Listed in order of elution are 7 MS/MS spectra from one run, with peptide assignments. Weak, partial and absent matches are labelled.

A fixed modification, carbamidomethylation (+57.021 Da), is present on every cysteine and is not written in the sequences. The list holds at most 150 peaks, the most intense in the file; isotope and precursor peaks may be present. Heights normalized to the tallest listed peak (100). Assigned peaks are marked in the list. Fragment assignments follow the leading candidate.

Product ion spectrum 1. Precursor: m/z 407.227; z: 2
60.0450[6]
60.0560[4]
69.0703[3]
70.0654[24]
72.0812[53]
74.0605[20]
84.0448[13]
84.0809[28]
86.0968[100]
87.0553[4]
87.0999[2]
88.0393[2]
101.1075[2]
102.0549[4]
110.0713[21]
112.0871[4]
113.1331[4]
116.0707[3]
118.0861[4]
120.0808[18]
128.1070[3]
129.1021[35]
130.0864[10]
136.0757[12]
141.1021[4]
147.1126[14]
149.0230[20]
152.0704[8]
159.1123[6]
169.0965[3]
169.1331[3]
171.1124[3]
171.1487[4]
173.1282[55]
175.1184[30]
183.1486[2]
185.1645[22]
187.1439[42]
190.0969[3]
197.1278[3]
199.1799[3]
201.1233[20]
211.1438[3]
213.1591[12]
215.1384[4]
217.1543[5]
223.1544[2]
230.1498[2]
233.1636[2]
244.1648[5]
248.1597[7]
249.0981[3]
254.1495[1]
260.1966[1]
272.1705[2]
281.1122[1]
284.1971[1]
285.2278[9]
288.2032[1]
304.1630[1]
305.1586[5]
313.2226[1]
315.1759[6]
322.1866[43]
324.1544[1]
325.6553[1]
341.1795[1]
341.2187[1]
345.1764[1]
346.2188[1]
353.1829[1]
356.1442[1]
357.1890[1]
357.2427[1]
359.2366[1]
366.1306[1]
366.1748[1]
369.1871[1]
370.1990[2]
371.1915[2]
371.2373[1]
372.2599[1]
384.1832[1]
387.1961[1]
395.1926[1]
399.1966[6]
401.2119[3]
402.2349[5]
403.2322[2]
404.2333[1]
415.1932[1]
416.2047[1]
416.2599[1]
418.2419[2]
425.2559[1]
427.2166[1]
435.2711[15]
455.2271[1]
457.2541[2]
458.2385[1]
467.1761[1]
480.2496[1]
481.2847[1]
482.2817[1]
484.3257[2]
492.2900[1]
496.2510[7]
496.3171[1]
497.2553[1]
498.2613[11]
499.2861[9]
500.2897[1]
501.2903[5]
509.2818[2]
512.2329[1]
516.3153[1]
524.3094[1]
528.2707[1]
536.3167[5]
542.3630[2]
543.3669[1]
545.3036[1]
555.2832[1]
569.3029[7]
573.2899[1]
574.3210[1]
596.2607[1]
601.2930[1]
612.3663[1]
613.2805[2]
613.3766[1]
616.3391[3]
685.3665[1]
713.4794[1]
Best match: no reliable match

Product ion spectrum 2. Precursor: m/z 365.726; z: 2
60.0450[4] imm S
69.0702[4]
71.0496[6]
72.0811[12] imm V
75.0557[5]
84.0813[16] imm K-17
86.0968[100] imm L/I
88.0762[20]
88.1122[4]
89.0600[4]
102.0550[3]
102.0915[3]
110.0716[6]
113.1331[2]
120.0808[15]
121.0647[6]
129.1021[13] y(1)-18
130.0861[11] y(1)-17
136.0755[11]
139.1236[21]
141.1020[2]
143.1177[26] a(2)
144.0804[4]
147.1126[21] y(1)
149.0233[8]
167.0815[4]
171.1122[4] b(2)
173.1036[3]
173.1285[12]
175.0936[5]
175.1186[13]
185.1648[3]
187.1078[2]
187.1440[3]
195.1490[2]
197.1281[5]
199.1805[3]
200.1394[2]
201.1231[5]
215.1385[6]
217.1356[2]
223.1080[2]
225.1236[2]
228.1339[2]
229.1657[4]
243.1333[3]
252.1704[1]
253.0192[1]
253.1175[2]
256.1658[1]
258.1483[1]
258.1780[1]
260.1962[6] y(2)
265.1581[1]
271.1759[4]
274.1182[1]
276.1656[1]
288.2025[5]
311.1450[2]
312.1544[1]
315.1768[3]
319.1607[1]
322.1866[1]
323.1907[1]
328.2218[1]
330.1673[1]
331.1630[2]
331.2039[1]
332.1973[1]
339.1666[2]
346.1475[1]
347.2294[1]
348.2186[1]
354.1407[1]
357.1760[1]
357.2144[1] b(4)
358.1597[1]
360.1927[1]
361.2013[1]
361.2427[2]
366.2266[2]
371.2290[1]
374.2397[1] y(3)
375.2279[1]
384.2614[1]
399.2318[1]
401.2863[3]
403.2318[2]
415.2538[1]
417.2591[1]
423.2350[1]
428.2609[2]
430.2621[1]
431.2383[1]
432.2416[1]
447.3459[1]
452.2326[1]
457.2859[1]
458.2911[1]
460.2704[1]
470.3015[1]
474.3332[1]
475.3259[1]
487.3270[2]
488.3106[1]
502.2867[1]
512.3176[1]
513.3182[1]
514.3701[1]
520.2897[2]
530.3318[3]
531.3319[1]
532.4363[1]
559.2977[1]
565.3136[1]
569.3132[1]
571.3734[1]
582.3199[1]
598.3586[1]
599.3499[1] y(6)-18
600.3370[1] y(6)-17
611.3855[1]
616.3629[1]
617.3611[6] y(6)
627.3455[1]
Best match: IGSVNLK [50%]; or ISVNGIK [35%]

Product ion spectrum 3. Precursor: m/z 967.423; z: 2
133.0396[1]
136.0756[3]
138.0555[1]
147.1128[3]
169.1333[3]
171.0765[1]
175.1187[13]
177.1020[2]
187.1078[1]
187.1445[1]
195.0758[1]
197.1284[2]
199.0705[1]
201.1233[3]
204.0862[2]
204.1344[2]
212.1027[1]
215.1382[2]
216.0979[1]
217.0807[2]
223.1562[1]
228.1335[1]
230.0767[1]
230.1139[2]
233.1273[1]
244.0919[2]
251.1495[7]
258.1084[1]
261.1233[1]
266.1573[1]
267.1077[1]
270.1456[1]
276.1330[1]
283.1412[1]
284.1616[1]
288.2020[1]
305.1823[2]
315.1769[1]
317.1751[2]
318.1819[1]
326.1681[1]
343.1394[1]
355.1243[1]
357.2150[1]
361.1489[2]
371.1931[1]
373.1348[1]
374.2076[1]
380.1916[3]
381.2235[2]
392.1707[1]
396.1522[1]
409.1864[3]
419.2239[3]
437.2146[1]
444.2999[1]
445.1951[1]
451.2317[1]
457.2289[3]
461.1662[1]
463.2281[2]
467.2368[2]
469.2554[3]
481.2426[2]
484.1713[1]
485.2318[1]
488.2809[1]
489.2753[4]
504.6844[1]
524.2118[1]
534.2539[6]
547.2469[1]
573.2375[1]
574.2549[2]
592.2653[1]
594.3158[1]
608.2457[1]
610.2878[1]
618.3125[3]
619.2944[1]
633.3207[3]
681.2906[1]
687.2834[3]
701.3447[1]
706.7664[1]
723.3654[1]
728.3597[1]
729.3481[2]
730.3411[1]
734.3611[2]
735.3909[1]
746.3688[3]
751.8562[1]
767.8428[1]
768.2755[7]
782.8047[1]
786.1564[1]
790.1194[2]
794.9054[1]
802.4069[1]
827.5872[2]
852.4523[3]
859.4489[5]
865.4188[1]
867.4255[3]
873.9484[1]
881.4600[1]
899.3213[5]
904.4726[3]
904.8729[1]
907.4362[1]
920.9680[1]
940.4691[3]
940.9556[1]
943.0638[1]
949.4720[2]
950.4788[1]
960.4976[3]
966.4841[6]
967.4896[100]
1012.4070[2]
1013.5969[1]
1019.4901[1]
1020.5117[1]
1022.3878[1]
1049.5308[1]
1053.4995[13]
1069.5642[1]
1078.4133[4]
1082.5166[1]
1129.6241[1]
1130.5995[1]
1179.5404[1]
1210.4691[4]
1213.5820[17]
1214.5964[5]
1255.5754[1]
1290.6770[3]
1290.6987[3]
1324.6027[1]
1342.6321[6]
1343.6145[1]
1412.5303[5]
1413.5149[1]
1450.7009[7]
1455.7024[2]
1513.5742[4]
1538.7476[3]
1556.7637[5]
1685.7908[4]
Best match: none found

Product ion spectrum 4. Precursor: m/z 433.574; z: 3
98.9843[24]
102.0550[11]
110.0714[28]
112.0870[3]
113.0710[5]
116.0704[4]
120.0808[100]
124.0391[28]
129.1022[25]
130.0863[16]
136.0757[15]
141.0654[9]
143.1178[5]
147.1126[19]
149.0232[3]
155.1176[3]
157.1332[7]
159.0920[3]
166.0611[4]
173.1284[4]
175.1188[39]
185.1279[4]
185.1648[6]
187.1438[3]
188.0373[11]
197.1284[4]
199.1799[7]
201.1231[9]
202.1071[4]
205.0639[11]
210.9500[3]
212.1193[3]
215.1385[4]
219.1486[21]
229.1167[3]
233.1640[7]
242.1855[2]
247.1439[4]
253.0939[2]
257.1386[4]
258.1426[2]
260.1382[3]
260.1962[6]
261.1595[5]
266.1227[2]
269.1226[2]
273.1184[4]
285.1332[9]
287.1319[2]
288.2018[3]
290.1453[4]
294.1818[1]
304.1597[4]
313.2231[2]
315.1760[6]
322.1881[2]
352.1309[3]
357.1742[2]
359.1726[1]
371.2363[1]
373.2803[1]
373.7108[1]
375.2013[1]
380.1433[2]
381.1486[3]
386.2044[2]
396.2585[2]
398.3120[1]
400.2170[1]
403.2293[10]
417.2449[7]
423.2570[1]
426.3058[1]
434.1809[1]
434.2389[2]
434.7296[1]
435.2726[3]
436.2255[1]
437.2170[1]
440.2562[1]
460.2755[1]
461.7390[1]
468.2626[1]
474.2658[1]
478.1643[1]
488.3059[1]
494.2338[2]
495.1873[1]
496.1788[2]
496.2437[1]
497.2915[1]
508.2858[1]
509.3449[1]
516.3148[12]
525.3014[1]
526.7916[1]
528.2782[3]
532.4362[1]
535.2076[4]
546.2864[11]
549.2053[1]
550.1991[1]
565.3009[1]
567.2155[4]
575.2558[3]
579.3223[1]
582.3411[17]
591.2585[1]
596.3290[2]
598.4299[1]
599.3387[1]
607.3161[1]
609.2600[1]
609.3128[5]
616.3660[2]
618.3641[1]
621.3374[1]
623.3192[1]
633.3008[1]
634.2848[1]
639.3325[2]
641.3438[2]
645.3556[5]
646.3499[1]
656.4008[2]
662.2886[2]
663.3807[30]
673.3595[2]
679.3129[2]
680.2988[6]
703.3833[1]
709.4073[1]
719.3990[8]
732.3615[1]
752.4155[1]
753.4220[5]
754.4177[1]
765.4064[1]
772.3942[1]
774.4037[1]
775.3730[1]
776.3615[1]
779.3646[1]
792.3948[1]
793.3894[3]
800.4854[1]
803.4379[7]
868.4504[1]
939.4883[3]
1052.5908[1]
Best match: no peptide assigned

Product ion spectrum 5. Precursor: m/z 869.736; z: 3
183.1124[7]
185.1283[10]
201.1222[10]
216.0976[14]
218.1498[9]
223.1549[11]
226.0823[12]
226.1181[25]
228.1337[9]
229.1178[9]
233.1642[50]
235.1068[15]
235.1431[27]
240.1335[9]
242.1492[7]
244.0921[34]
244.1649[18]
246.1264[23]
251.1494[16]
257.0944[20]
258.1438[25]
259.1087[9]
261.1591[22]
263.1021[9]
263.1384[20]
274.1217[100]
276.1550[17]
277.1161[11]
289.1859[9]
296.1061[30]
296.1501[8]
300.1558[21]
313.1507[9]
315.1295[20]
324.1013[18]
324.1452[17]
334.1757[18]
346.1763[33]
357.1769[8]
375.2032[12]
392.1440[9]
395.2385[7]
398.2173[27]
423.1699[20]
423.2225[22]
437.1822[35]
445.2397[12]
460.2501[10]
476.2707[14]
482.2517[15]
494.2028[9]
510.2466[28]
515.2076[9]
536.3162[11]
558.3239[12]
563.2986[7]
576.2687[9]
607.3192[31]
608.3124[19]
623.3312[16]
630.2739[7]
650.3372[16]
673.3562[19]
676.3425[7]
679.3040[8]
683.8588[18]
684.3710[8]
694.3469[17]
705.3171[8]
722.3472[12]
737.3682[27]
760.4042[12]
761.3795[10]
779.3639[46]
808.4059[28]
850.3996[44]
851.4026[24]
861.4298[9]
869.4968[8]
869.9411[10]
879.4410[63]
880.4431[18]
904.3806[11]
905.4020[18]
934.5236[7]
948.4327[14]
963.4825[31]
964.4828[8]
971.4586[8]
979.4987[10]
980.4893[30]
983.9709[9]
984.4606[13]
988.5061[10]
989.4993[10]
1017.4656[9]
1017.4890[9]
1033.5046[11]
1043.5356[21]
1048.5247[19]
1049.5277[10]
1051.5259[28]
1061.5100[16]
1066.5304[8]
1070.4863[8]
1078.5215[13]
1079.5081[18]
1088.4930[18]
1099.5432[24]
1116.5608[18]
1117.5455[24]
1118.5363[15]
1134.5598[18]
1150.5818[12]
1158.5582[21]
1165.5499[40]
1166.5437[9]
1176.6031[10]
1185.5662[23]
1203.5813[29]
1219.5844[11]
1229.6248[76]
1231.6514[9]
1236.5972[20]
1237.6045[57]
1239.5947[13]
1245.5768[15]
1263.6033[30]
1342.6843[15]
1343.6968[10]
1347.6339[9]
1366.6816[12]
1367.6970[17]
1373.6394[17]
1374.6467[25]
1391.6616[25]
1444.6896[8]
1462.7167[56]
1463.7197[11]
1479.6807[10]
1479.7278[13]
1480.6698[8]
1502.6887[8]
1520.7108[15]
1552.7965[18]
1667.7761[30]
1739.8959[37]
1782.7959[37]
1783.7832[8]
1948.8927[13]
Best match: no confident match

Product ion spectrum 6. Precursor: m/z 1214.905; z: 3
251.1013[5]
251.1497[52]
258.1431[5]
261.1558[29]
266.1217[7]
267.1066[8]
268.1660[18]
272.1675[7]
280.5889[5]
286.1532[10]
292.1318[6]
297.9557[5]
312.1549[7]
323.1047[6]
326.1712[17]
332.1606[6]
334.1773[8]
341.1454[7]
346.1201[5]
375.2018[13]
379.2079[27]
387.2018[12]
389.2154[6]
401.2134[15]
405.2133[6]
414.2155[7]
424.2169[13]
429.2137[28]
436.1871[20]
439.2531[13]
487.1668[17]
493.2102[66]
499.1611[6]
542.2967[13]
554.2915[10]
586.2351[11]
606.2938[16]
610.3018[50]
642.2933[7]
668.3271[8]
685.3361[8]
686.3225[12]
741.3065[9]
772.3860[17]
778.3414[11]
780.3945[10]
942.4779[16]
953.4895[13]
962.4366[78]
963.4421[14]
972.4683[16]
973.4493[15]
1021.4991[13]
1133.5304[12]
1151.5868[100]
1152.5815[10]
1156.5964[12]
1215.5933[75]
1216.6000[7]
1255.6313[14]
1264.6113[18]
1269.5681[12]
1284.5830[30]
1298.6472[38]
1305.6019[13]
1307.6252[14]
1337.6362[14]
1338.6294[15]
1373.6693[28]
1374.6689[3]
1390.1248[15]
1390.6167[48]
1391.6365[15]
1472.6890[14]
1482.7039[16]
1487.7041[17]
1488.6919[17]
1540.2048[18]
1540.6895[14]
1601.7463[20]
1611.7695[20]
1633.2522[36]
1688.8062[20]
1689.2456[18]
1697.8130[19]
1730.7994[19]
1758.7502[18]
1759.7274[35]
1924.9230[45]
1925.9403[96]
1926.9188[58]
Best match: none found

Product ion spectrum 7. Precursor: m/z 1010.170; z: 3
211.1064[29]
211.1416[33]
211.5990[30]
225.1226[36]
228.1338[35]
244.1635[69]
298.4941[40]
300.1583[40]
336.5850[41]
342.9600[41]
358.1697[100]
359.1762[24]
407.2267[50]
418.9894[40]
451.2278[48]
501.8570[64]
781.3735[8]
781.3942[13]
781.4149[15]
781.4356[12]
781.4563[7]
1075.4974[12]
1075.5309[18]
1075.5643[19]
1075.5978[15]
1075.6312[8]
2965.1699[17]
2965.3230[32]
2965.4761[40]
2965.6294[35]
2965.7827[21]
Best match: none found

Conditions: The sample derives from Schistosoma mansoni. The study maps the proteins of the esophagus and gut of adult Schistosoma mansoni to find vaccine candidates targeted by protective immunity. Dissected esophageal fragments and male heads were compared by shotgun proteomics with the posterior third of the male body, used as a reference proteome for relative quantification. The sample: material: male posterior third (back end); time: adult, 45 days after mouse infection; sex: male. Digestion protease: trypsin.